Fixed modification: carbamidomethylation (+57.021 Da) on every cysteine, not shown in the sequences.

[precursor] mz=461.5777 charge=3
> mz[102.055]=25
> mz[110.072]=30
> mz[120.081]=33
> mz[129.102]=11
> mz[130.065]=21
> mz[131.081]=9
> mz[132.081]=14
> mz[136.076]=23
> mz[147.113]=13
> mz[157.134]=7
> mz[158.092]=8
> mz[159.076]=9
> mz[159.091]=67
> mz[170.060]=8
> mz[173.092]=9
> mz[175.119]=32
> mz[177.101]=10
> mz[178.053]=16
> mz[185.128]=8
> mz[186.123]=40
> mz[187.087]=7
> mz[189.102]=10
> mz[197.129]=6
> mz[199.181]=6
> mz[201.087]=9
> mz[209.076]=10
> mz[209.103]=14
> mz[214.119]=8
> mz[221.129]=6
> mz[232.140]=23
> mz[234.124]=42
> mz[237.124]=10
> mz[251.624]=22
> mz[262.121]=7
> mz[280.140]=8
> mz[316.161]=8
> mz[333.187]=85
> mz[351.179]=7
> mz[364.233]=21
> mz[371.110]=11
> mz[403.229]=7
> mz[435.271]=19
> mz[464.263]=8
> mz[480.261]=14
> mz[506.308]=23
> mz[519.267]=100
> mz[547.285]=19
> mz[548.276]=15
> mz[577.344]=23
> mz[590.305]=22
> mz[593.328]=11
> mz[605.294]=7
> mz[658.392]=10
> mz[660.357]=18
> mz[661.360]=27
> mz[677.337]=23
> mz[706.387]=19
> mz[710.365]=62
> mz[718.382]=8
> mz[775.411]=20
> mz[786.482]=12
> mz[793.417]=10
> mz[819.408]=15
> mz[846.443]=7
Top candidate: IIHAAAESAWTGR
Match probability: 0.99
PTMs: none
Elemental formula: C61H95N19O18
Calculated mass: 1381.7102 Da
Error: +0.7 ppm
Intensity explained: 55%
Bond coverage: 10 of 12
Protein: NADH-dependent dihydrogenase (RAM_03135, A0A9R0U614)
Protein's organism: Amycolatopsis mediterranei
Precursor neutral mass: 1381.711 Da
Order not shown by the fragments: I1-H3
Ion assignments:
> mz[102.055]=25 "immonium E"
> mz[110.072]=30 "immonium H"
> mz[120.081]=33 "unassigned"
> mz[129.102]=11 "unassigned"
> mz[130.065]=21 "unassigned"
> mz[131.081]=9 "internal SA-CO"
> mz[132.081]=14 "unassigned"
> mz[136.076]=23 "unassigned"
> mz[147.113]=13 "unassigned"
> mz[157.134]=7 "unassigned"
> mz[158.092]=8 "y1-NH3"
> mz[159.076]=9 "internal SA"
> mz[159.091]=67 "immonium W"
> mz[170.060]=8 "unassigned"
> mz[173.092]=9 "internal AE-CO"
> mz[175.119]=32 "y1"
> mz[177.101]=10 "unassigned"
> mz[178.053]=16 "unassigned"
> mz[185.128]=8 "unassigned"
> mz[186.123]=40 "unassigned"
> mz[187.087]=7 "unassigned"
> mz[189.102]=10 "unassigned"
> mz[197.129]=6 "unassigned"
> mz[199.181]=6 "a2"
> mz[201.087]=9 "internal AE"
> mz[209.076]=10 "unassigned"
> mz[209.103]=14 "internal HA"
> mz[214.119]=8 "internal AAA"
> mz[221.129]=6 "unassigned"
> mz[232.140]=23 "y2"
> mz[234.124]=42 "unassigned"
> mz[237.124]=10 "unassigned"
> mz[251.624]=22 "y4-NH3++"
> mz[262.121]=7 "unassigned"
> mz[280.140]=8 "internal HAA"
> mz[316.161]=8 "y3-NH3"
> mz[333.187]=85 "y3"
> mz[351.179]=7 "internal HAAA"
> mz[364.233]=21 "b3"
> mz[371.110]=11 "unassigned"
> mz[403.229]=7 "unassigned"
> mz[435.271]=19 "b4"
> mz[464.263]=8 "unassigned"
> mz[480.261]=14 "unassigned"
> mz[506.308]=23 "b5"
> mz[519.267]=100 "y4"
> mz[547.285]=19 "unassigned"
> mz[548.276]=15 "unassigned"
> mz[577.344]=23 "b6"
> mz[590.305]=22 "y5"
> mz[593.328]=11 "unassigned"
> mz[605.294]=7 "unassigned"
> mz[658.392]=10 "unassigned"
> mz[660.357]=18 "unassigned"
> mz[661.360]=27 "unassigned"
> mz[677.337]=23 "y6"
> mz[706.387]=19 "b7"
> mz[710.365]=62 "unassigned"
> mz[718.382]=8 "unassigned"
> mz[775.411]=20 "b8-H2O"
> mz[786.482]=12 "unassigned"
> mz[793.417]=10 "b8"
> mz[819.408]=15 "unassigned"
> mz[846.443]=7 "b9-H2O"

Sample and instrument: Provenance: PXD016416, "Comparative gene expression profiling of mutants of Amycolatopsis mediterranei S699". Organism(s): Amycolatopsis mediterranei S699. Experimental condition: material: cells. Enzyme used for proteolysis: trypsin. The mass spectrometer was Q Exactive.